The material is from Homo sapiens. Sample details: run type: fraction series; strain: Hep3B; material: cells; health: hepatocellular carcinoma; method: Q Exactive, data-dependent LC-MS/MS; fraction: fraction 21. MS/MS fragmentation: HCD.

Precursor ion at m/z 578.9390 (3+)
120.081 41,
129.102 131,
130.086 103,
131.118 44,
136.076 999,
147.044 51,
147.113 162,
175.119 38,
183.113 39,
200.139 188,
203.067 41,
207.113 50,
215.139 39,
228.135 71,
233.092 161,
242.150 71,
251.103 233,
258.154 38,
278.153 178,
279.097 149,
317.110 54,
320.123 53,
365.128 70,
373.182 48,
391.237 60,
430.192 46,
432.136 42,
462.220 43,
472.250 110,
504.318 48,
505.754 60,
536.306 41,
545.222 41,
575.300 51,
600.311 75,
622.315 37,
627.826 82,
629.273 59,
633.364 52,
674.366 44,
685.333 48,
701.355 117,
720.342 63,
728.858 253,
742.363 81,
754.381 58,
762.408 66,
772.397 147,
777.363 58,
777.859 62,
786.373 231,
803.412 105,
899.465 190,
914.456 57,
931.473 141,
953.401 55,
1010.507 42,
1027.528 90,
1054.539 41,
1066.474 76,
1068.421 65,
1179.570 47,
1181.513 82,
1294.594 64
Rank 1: YDSDNLQHEELLMK, 0.99
PTMs: none | Precursor error: +1.2 ppm | Matched intensity: 61% | Species: Homo sapiens
Assignments:
- 147.11: y1
- 278.15: y2
- 391.24: y3
- 504.32: y4
- 633.36: y5
- 762.41: y6
- 899.47: y7
- 1027.53: y8
- 627.83: y10++
- 728.86: y12++
- 786.37: y13++
- 279.10: b2
- 129.10: y1-H2O
- 130.09: y1-NH3
- 505.75: y8-NH3++
- 720.34: y12-NH3++
- 777.36: y13-H2O++
- 777.86: y13-NH3++
- 251.10: a2
- 200.14: int NL-CO
- 203.07: int DS
- 228.14: int NL
- 242.15: int LQ
- 317.11: int SDN
- 430.19: int SDNL
- 432.14: int DSDN
- 136.08: immonium Y